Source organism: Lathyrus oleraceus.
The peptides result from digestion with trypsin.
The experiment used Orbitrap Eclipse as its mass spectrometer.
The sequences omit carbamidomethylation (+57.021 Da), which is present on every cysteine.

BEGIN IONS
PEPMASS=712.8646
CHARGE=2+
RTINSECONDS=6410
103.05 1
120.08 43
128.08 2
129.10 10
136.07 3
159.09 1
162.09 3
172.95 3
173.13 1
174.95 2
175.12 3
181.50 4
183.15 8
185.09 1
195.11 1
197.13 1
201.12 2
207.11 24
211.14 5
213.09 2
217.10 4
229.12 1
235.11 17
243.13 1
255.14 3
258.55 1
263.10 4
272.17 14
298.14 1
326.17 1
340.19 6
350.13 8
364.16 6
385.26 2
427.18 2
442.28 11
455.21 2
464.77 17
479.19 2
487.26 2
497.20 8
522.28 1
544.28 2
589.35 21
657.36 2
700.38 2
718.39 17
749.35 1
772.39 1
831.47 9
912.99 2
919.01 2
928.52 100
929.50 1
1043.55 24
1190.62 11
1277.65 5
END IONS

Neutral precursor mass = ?
1423.715 Da = 2 × (m/z − 1.00728).

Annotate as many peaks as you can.
928.52 y8, 120.08 immonium F, 207.11 a2, 1043.55 y9, 589.35 y5, 235.11 b2, 718.39 y6, 464.77 y8^2, 272.17 y2, 442.28 y4, 1190.62 y10, 831.47 y7, 183.15 internal PL-28, 497.20 b4, 350.13 internal SFD, 340.19 internal PLE, 364.16 b3-18, 1277.65 y11, 211.14 internal PL, 263.10 internal FD, 217.10 b2-18, 175.12 y1, 255.14 y2-17, 700.38 y6-18, 657.36 internal PLEFGI, 487.26 internal PLEF, 385.26 y3, 479.19 b4-18, 455.21 internal DPLE, 213.09 internal DP, 243.13 internal LE, 522.28 y9^2, 326.17 internal DPL, 185.09 internal DP-28

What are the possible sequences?
1. FSFDPLEFGIPR	high, 99%

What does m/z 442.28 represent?
The ion at m/z 442.28 is y4, corresponding to the last 4 residues (GIPR), charge 1+.

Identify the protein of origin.
anthranilate phosphoribosyltransferase (KIW84_053385, A0A9D4WSN1, Pisum sativum), residues 304 to 315.

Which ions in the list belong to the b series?
b2 and b4.